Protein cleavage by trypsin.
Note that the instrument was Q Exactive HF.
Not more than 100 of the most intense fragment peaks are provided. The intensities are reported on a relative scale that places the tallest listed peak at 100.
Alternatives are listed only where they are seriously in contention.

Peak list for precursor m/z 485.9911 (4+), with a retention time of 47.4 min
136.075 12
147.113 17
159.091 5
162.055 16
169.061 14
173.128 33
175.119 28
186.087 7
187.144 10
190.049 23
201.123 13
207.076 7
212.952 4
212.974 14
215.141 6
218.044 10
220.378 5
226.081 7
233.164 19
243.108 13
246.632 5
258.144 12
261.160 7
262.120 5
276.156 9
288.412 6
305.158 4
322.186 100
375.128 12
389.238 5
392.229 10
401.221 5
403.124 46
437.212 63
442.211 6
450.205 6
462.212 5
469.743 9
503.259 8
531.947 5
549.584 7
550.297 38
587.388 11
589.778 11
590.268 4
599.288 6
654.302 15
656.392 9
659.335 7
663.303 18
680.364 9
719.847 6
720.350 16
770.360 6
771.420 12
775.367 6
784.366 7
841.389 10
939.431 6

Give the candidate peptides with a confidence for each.
1) LFNQLEEEHHFQIEK 99%

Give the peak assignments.
147.11 → y1
233.16 → a2
258.14 → y2-H2O
261.16 → b2
276.16 → y2
389.24 → y3
401.22 → y6++
469.74 → y7++
503.26 → b4
589.78 → y9-H2O++
590.27 → y9-NH3++
654.30 → y10-H2O++
663.30 → y10++
719.85 → y11++
775.37 → y12-NH3++

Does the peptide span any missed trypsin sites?
No missed sites.

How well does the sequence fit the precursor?
The m/z calculates to 485.9930, so the error is -3.9 ppm.

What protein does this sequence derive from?
Threonine synthase like 1 (THNSL1, A0AAA9T2U9), residues 590 to 604.

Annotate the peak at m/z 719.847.
For m/z 719.847, the assignment is y11++: the last 11 residues (LEEEHHFQIEK), charge 2+.